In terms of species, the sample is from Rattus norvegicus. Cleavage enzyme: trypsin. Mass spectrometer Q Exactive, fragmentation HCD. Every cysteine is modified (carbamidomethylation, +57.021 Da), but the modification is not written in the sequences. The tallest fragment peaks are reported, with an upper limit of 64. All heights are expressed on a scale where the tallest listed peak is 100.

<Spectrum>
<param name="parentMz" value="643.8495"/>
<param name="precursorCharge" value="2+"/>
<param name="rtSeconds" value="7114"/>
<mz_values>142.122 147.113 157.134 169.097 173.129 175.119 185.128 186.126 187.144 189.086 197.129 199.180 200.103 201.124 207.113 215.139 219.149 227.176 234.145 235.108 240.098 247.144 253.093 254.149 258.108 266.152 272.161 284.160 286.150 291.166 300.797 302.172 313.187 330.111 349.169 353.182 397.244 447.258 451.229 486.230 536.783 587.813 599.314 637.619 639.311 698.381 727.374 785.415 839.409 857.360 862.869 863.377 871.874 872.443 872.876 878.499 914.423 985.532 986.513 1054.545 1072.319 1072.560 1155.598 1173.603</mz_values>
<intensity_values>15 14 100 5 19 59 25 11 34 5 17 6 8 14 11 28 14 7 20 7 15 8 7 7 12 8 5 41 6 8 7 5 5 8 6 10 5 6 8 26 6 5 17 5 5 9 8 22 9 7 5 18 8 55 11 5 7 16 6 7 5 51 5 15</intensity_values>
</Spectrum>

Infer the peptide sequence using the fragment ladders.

The precursor m/z of 643.8495 at charge 2+ translates to a neutral mass of 1285.684 Da.

y ladder as read from the C-terminus, with water plus a proton (19.018) as the base:
y1 147.113: +128.095 = K
y2 234.145: +87.032 = S
y3 349.169: +115.024 = D
y4 486.230: +137.061 = H
y5 599.314: +113.084 = L/I
y6 698.381: +99.067 = V
y7 785.415: +87.034 = S
y8 872.443: +87.028 = S
y9 985.532: +113.089 = L/I
y10 1072.560: +87.028 = S
y11 1173.603: +101.043 = T
Subtract the last y ion from the whole peptide (MH+): 113.09 = L/I

From a start of one proton (1.007), the b ions read from the N-terminal end:
b2 215.139: +214.132 = a gap, perhaps L/I + T
b3 302.172: +87.033 = S

Peptide: ITSLSSVLHDSK | calculated mass: 1285.688 Da. The masses do not tell L from I, so that choice is not read from the ladders.

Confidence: near certain, 99%
Fragment matches: y1 147.11; int SL-CO 173.13; a2 187.14; int TS 189.09; b2-H2O 197.13; int SL 201.12; b2 215.14; y2 234.15; int HD 253.09; b3-H2O 284.16; b3 302.17; y3 349.17; b4-H2O 397.24; y4 486.23; y10^2 536.78; y5 599.31; y6 698.38; y7 785.42; y8 872.44; y9 985.53; y10-H2O 1054.55; y10 1072.56; y11-H2O 1155.60; y11 1173.60